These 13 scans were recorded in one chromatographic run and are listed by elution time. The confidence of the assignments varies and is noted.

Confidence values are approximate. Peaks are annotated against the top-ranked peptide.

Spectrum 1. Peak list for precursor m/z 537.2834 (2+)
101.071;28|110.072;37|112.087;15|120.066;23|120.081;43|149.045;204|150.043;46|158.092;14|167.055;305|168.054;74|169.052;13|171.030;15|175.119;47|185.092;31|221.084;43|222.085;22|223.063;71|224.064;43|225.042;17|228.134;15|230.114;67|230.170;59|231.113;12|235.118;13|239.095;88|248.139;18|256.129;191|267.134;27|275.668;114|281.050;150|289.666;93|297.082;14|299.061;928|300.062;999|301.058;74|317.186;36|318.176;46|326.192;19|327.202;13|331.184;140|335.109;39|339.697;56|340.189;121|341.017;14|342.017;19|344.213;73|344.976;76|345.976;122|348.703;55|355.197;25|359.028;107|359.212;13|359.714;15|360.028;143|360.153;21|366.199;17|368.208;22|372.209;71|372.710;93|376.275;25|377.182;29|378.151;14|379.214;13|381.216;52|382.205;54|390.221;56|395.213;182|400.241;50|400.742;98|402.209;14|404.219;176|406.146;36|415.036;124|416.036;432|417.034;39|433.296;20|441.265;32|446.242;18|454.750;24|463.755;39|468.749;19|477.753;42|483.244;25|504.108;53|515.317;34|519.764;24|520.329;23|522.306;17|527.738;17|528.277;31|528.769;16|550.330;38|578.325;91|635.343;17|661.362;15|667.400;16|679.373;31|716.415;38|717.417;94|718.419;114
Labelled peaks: [(101.071, "imm. Q"), (110.072, "imm. H"), (120.066, "y1"), (120.081, "imm. F"), (230.170, "tag ion"), (267.134, "y2"), (331.184, "b4-H2O²⁺"), (340.189, "b4²⁺"), (344.213, "b1"), (377.182, "y3-H2O"), (395.213, "b5-H2O²⁺"), (404.219, "b5²⁺"), (441.265, "b2"), (468.749, "b6-H2O²⁺"), (477.753, "b6²⁺"), (528.277, "parent-H2O²⁺"), (528.769, "parent-NH3²⁺"), (550.330, "a3"), (578.325, "b3"), (661.362, "b4-H2O"), (679.373, "b4")]
Potential peptides:
#1 [+229.1629]-NPHTQFT (0.95)
PTMs: a TMT 6/10/11-plex tag on the N-terminus | Mass error: +1.7 ppm | Source protein: Periplasmic [NiFe] hydrogenase large subunit (DQK91_07035, A0A6P1ZIP9) | Termini: one end was not made by the enzyme

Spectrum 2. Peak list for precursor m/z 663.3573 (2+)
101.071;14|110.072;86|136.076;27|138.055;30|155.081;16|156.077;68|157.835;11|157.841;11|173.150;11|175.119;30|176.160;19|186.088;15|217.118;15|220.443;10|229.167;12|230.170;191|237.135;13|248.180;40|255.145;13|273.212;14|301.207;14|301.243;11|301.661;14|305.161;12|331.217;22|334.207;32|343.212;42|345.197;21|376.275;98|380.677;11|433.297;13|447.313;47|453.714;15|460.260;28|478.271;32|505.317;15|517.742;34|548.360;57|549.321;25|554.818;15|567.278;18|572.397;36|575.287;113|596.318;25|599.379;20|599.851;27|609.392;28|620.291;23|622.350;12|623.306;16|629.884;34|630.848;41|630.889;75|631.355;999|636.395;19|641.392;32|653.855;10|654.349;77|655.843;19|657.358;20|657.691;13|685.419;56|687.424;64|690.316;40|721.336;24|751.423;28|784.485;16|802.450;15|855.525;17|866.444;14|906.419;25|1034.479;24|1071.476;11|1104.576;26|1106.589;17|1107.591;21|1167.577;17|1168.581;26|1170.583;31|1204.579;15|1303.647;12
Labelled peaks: [(230.170, "tag ion"), (331.217, "b1"), (376.275, "y1"), (460.260, "b2"), (572.397, "y3-CH4SO"), (575.287, "b3"), (631.355, "parent-CH4SO²⁺"), (636.395, "y3"), (654.349, "parent-H2O²⁺"), (687.424, "y4-CH4SO"), (690.316, "b4"), (751.423, "y4"), (802.450, "y5-CH4SO"), (866.444, "y5")]
Potential peptides:
#1 [+229.1629]-TEN[+0.9840]DM[+15.9949]LK[+229.1629] (0.55)

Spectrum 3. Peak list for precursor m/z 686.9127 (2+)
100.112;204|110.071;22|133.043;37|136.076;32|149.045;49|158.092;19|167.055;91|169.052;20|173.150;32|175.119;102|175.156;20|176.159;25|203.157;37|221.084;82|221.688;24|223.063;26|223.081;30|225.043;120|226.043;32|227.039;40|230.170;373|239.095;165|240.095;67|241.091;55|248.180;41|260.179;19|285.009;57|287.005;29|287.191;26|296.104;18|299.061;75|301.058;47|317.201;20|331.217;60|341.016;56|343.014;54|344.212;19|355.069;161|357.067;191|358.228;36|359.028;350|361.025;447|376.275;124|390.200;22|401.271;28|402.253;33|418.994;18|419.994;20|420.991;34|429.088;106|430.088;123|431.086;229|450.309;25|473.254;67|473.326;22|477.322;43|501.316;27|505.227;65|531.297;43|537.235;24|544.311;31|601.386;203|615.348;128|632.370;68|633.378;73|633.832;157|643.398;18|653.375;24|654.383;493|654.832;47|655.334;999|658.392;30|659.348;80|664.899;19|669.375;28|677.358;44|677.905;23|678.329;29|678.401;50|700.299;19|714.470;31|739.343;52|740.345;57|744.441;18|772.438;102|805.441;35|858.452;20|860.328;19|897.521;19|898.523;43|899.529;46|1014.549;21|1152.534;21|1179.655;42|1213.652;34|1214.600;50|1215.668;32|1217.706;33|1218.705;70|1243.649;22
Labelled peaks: [(230.170, "tag ion"), (331.217, "b1"), (376.275, "y1"), (402.253, "b2"), (531.297, "b3"), (601.386, "y3"), (677.905, "parent-H2O²⁺"), (678.401, "parent-NH3²⁺"), (714.470, "y4"), (744.441, "a5"), (772.438, "b5")]
Potential peptides:
#1 [+229.1629]-TAEQLPQK[+229.1629] (0.70)

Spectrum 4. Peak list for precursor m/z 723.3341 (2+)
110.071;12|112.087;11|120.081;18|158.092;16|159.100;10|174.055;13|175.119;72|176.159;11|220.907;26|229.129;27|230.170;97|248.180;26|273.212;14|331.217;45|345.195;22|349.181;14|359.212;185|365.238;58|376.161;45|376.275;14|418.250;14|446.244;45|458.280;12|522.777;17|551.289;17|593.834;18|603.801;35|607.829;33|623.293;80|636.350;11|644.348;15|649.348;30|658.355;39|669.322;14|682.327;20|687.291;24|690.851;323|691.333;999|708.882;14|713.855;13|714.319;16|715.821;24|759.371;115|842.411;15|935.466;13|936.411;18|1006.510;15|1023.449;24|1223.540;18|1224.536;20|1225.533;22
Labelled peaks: [(112.087, "imm. R-NH3"), (120.081, "imm. F"), (158.092, "y1-NH3"), (175.119, "y1"), (230.170, "tag ion"), (331.217, "a1"), (359.212, "b1"), (376.161, "y2-NH3"), (418.250, "a2"), (446.244, "b2"), (623.293, "y4-CH4SO"), (644.348, "b4"), (687.291, "y4"), (691.333, "parent-CH4SO²⁺"), (714.319, "parent-H2O²⁺"), (759.371, "b5"), (842.411, "b6-CH4SO"), (1023.449, "y8-CH4SO")]
Potential peptides:
#1 [+229.1629]-ESPTDM[+15.9949]FW[+31.9898]R (0.90)
PTMs: a TMT 6/10/11-plex tag on the N-terminus, oxidation on M6 and dioxidation on W8 | Mass error: +2.8 ppm

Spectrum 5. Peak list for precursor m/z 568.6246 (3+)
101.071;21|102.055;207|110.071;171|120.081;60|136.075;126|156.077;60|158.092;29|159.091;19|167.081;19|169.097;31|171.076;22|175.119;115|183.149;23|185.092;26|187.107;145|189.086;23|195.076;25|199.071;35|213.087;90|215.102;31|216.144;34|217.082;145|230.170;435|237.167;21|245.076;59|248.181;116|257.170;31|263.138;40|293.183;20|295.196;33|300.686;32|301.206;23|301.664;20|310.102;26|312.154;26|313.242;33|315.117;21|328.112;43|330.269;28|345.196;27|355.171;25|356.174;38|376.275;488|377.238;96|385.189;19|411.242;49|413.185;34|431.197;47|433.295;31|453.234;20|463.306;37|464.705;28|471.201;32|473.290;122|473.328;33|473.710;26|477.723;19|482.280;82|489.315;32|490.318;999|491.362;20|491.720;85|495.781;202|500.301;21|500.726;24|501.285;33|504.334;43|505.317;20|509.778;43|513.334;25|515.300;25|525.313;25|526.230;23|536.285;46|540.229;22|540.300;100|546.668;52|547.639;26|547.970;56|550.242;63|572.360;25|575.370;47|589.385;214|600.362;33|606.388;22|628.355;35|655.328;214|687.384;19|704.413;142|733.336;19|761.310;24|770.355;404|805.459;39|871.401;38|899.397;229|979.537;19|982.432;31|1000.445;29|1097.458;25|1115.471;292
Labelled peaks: [(102.055, "imm. E"), (120.081, "imm. F"), (136.075, "imm. Y"), (187.107, "int DV-CO"), (189.086, "int TD-CO"), (199.071, "int TD-H2O"), (215.102, "int DV"), (217.082, "int TD"), (230.170, "tag ion"), (245.076, "int DE"), (295.196, "y3²⁺"), (376.275, "y1"), (377.238, "b1"), (473.290, "y2-NH3"), (490.318, "y2"), (540.300, "b2"), (572.360, "y3-NH3"), (589.385, "y3"), (655.328, "b3"), (687.384, "y4-NH3"), (704.413, "y4"), (770.355, "b4"), (805.459, "y5"), (871.401, "a5"), (899.397, "b5"), (982.432, "b6-H2O"), (1000.445, "b6"), (1097.458, "b7-H2O"), (1115.471, "b7")]
Potential peptides:
#1 [+229.1629]-FYDDETDVNK[+229.1629] (0.99)
PTMs: a TMT 6/10/11-plex tag on the N-terminus and a TMT 6/10/11-plex tag on K10 | Mass error: +3.7 ppm | Termini: one end was not made by the enzyme

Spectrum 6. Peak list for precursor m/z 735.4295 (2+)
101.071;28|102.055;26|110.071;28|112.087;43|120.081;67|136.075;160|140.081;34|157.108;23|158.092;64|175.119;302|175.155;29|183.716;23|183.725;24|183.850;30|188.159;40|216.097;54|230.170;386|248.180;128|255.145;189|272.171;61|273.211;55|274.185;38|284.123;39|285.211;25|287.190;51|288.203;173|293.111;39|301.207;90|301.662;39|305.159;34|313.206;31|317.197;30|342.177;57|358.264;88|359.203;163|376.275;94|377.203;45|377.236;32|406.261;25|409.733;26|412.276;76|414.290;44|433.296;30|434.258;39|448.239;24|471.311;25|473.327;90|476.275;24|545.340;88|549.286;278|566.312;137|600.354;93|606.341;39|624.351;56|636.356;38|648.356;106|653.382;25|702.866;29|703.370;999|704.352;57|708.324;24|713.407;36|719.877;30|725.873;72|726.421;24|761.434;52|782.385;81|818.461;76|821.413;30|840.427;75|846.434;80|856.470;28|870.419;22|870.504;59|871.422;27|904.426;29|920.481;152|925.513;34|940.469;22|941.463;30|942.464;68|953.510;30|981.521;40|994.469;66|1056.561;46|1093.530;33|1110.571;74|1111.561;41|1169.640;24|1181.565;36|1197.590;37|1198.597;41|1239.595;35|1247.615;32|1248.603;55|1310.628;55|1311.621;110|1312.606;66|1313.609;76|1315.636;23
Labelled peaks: [(102.055, "imm. E"), (112.087, "imm. R-NH3"), (157.108, "y1-H2O"), (158.092, "y1-NH3"), (175.119, "y1"), (230.170, "tag ion"), (273.211, "a1"), (288.203, "y2"), (301.207, "b1"), (414.290, "b2"), (471.311, "b3"), (545.340, "y5"), (600.354, "b4"), (726.421, "parent-H2O²⁺"), (870.504, "y8"), (925.513, "b7"), (1056.561, "y10"), (1169.640, "y11")]
Potential peptides:
#1 [+229.1629]-ALGEPVEGLSLR (0.99)
PTMs: a TMT 6/10/11-plex tag on the N-terminus | Mass error: -0.5 ppm | Termini: one end was not made by the enzyme

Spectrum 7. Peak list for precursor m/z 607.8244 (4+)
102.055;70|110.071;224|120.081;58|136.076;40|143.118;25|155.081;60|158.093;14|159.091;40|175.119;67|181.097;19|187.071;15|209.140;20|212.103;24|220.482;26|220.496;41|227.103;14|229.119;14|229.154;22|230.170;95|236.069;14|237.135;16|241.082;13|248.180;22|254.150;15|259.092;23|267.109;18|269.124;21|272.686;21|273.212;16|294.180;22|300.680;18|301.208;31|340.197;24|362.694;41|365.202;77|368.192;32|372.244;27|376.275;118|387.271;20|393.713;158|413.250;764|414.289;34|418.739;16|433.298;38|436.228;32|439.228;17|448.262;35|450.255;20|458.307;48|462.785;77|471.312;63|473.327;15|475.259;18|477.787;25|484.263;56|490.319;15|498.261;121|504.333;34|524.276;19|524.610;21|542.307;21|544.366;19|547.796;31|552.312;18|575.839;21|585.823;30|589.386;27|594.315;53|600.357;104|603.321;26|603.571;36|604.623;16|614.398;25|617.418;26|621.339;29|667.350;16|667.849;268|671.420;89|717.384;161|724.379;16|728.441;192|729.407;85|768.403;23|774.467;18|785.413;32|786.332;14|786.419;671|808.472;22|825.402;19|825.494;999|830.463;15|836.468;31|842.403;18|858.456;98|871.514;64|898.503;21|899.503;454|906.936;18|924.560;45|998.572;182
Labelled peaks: [(102.055, "imm. E"), (110.071, "imm. H"), (120.081, "imm. F"), (136.076, "imm. Y"), (159.091, "imm. W"), (230.170, "tag ion"), (273.212, "a1"), (301.208, "b1"), (376.275, "y1"), (414.289, "b2"), (498.261, "b6²⁺"), (504.333, "y2"), (524.276, "y10³⁺"), (524.610, "y10³⁺ M+1"), (547.796, "b7²⁺"), (594.315, "y7²⁺"), (603.321, "parent-H2O⁴⁺"), (603.571, "parent-NH3⁴⁺"), (617.418, "y3"), (667.849, "y8²⁺"), (717.384, "y9²⁺"), (729.407, "b4"), (830.463, "a5"), (842.403, "b11²⁺"), (858.456, "b5")]
Potential peptides:
#1 [+229.1629]-ALWEEHVFYEQQLQK[+229.1629], carrying a sodium ion in place of a proton (+21.982 Da) at an undetermined site (0.90)
Source protein: DUF465 domain-containing protein (DQK91_12040, A0A6P1ZIU7)

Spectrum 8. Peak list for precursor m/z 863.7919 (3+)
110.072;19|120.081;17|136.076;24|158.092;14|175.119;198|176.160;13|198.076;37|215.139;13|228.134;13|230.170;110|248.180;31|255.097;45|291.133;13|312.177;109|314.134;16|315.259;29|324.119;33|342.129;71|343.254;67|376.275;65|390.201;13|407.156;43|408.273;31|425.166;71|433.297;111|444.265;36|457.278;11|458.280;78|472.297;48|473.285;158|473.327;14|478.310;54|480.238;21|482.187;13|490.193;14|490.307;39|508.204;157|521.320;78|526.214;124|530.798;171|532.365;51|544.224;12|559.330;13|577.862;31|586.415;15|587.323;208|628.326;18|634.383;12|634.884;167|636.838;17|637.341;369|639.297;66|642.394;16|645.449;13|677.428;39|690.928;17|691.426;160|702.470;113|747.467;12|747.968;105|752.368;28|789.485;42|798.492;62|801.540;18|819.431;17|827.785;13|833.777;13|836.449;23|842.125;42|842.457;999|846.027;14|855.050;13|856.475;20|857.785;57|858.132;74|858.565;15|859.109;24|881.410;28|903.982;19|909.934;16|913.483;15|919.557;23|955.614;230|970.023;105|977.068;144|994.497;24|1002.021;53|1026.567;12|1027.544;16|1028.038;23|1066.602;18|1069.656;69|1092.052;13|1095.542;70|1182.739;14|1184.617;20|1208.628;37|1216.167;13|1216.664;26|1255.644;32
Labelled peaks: [(120.081, "imm. F"), (158.092, "y1-NH3"), (175.119, "y1"), (230.170, "tag ion"), (315.259, "a1"), (343.254, "b1"), (472.297, "b2"), (473.285, "y8²⁺"), (530.798, "y9²⁺"), (559.330, "a3"), (587.323, "b3"), (628.326, "y11-NH3²⁺"), (636.838, "y11²⁺"), (642.394, "y6"), (842.457, "parent-CH4SO³⁺"), (856.475, "y15²⁺"), (857.785, "parent-H2O³⁺"), (913.483, "b7-CH4SO"), (970.023, "y18-CH4SO²⁺"), (1002.021, "y18²⁺"), (1026.567, "b8-CH4SO"), (1255.644, "y11-NH3")]
Potential peptides:
#1 [+229.1629]-LEN[+0.9840]GM[+15.9949]SVLVQPDDRFPLASVR (0.85)
PTMs: a TMT 6/10/11-plex tag on the N-terminus, deamidation on N3 and oxidation on M5 | Mass error: +2.6 ppm

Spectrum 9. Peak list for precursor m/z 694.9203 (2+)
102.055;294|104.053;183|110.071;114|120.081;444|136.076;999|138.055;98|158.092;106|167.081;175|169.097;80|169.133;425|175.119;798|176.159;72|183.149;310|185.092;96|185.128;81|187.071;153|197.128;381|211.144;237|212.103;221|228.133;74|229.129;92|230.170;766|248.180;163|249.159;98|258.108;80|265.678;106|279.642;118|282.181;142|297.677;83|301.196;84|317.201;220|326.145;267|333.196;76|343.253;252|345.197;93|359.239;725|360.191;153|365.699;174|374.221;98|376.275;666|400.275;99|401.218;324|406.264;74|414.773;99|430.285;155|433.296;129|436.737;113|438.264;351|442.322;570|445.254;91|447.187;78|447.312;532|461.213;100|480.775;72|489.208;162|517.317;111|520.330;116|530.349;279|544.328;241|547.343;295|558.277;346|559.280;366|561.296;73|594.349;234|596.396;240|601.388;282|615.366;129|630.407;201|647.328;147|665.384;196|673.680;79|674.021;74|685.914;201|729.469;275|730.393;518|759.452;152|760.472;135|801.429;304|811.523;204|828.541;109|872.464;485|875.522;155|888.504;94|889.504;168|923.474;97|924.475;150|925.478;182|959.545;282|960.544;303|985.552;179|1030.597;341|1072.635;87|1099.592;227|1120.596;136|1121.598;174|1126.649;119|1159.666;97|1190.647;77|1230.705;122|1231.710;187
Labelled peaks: [(158.092, "y1-NH3"), (175.119, "y1"), (229.129, "y2-NH3"), (230.170, "tag ion"), (317.201, "b1"), (359.239, "y3"), (430.285, "b2"), (517.317, "b3"), (561.296, "y5"), (630.407, "b4"), (685.914, "parent-H2O²⁺"), (729.469, "b5"), (828.541, "b6"), (959.545, "y9"), (960.544, "y9 M+1"), (1030.597, "b8"), (1072.635, "y10")]
Potential peptides:
#1 [+229.1629]-SISLVVSDLAR (0.99)
PTMs: a TMT 6/10/11-plex tag on the N-terminus | Mass error: +1.6 ppm | Termini: one end was not made by the enzyme

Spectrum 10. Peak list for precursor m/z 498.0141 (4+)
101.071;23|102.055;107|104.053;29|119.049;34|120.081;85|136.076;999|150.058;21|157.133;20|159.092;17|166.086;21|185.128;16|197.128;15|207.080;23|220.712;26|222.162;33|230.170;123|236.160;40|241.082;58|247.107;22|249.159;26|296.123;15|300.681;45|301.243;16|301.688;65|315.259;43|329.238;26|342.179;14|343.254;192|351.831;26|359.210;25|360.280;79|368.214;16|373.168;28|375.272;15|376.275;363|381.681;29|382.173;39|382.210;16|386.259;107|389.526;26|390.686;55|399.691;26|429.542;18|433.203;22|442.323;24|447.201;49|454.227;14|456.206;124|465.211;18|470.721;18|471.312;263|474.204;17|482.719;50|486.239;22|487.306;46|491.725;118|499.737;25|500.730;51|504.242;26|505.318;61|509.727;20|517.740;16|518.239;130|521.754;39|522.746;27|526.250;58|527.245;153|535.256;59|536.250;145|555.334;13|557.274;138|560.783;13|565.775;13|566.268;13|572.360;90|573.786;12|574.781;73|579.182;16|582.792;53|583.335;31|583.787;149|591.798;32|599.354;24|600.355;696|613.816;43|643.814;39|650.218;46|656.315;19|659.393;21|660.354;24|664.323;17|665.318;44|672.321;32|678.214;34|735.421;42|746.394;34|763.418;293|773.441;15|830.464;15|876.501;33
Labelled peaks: [(101.071, "imm. Q"), (102.055, "imm. E"), (104.053, "imm. M"), (136.076, "imm. Y"), (157.133, "int LA-CO"), (185.128, "int LA"), (230.170, "tag ion"), (301.688, "y3²⁺"), (315.259, "a1"), (343.254, "b1"), (376.275, "y1"), (471.312, "b2"), (486.239, "y6²⁺"), (487.306, "y2-H2O"), (505.318, "y2"), (521.754, "y7²⁺"), (557.274, "y8²⁺"), (572.360, "a3"), (600.355, "b3"), (613.816, "y9²⁺"), (735.421, "a4"), (746.394, "b4-NH3"), (763.418, "b4"), (876.501, "b5")]
Potential peptides:
#1 [+229.1629]-IQEYLAAMDTPEK[+229.1629] plus a sodium ion in place of a proton (+21.982 Da), site not determined (0.90)

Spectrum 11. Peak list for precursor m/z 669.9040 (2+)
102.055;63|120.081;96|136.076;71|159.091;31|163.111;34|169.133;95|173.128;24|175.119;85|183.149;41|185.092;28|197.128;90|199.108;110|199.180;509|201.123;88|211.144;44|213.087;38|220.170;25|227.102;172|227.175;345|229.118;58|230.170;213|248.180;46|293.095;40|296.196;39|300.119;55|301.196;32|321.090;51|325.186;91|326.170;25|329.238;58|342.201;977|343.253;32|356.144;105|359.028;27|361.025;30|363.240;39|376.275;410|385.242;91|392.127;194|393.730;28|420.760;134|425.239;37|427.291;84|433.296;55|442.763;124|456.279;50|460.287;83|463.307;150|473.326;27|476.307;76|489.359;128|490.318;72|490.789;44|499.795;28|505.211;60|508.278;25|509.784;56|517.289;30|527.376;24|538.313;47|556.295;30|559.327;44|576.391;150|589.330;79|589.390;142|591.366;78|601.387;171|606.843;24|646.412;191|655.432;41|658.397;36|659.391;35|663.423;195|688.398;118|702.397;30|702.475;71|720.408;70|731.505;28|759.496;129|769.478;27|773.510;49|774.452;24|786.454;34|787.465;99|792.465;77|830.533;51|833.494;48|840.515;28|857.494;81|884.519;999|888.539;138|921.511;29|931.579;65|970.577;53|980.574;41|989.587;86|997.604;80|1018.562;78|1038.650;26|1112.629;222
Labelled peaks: [(102.055, "imm. E"), (175.119, "y1"), (199.180, "a2"), (227.175, "b2"), (296.196, "int PVV"), (326.170, "int DLP"), (342.201, "b3"), (425.239, "int DLPV"), (442.763, "y8²⁺"), (460.287, "y4"), (490.789, "y9-NH3²⁺"), (589.330, "y5"), (688.398, "y6"), (787.465, "y7"), (884.519, "y8"), (980.574, "b9"), (997.604, "y9"), (1112.629, "y10")]
Potential peptides:
#1 LLDLPVVETIAR (0.99)
PTMs: none | Mass error: +1.2 ppm | Source protein: Ferrous iron transport protein B (feoB, A0ABX6NGD5)

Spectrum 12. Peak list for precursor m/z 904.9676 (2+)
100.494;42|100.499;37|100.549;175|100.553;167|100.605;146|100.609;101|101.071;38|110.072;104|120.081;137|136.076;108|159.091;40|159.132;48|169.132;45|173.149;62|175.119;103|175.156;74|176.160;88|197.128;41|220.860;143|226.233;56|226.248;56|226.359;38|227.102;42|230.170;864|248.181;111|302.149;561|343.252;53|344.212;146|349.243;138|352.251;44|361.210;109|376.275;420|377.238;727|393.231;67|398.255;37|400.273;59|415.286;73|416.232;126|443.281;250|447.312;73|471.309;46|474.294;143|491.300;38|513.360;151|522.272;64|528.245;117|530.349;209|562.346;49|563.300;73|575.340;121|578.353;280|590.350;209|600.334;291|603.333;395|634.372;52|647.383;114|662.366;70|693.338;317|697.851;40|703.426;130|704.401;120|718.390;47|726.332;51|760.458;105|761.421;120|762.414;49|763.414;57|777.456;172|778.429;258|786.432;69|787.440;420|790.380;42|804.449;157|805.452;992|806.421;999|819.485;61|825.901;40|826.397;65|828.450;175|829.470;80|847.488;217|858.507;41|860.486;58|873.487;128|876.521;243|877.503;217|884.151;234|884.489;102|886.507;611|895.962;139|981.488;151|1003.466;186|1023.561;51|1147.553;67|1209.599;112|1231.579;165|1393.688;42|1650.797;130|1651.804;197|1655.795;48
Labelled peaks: [(120.081, "imm. F"), (230.170, "tag ion"), (376.275, "y1"), (416.232, "b2"), (447.312, "y2"), (563.300, "b3"), (578.353, "y3"), (634.372, "a4"), (662.366, "b4"), (828.450, "y5"), (895.962, "parent-H2O²⁺"), (981.488, "b7"), (1147.553, "y8"), (1231.579, "b9"), (1393.688, "y10")]
Potential peptides:
#1 [+229.1629]-GEFVGFDIDMAK[+229.1629] and a sodium ion in place of a proton (+21.982 Da), position not fixed by the fragments (0.40)

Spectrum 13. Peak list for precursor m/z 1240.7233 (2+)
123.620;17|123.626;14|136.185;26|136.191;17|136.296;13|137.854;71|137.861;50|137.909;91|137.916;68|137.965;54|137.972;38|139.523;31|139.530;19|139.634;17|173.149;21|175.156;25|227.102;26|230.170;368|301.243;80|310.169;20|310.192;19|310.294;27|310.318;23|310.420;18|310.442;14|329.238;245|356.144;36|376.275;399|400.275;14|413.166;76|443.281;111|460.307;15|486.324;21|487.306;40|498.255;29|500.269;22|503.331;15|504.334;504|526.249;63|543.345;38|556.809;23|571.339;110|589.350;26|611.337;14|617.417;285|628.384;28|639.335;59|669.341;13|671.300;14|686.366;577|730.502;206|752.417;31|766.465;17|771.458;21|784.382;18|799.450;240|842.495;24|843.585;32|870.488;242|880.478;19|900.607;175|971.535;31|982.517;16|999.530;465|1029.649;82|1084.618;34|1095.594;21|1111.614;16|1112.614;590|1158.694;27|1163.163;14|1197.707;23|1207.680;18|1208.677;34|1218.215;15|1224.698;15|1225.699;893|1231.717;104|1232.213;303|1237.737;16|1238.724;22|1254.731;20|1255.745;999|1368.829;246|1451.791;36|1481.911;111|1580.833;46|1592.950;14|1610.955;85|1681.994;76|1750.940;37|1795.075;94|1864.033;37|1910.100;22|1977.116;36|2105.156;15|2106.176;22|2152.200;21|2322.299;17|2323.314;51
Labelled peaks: [(227.102, "int PE"), (230.170, "tag ion"), (301.243, "a1"), (329.238, "b1"), (356.144, "int PEE"), (376.275, "y1"), (413.166, "int PEEG"), (443.281, "b2"), (486.324, "y2-H2O"), (487.306, "y2-NH3"), (504.334, "y2"), (526.249, "int PEEGI"), (543.345, "a3"), (571.339, "b3"), (617.417, "y3"), (639.335, "int PEEGIL"), (669.341, "b4-NH3"), (686.366, "b4"), (730.502, "y4"), (771.458, "a5"), (799.450, "b5"), (842.495, "a6"), (843.585, "y5"), (870.488, "b6"), (900.607, "y6"), (971.535, "a7"), (999.530, "b7"), (1029.649, "y7"), (1084.618, "a8"), (1095.594, "b8-NH3"), (1112.614, "b8"), (1158.694, "y8"), (1197.707, "a9"), (1207.680, "b9-H2O"), (1208.677, "b9-NH3"), (1225.699, "b9"), (1231.717, "parent-H2O²⁺"), (1232.213, "parent-NH3²⁺"), (1237.737, "y9-H2O"), (1238.724, "y9-NH3"), (1255.745, "y9"), (1368.829, "y10"), (1451.791, "b11"), (1481.911, "y11"), (1580.833, "b12"), (1592.950, "y12-H2O"), (1610.955, "y12"), (1681.994, "y13"), (1750.940, "b14"), (1795.075, "y14"), (1864.033, "b15"), (1910.100, "y15"), (1977.116, "b16"), (2105.156, "b17"), (2106.176, "b17 M+1"), (2152.200, "y17")]
Potential peptides:
#1 [+229.1629]-VNQDLAEIIPEEGILIQK[+229.1629] (0.99)
PTMs: a TMT 6/10/11-plex tag on the N-terminus and a TMT 6/10/11-plex tag on K18 | Mass error: +0.7 ppm | Source protein: Beta sliding clamp (DQK91_03980, A0A6P1ZNG6) | Termini: one end was not made by the enzyme

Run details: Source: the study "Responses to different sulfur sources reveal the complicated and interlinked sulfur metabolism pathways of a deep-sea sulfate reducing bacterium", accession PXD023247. Source organism: Oceanidesulfovibrio marinus. Conditions of this sample: run type: fraction series; strain: CS1; material: cells. Digestion of the proteins employed trypsin. How were the spectra acquired? On Q Exactive Plus, using HCD.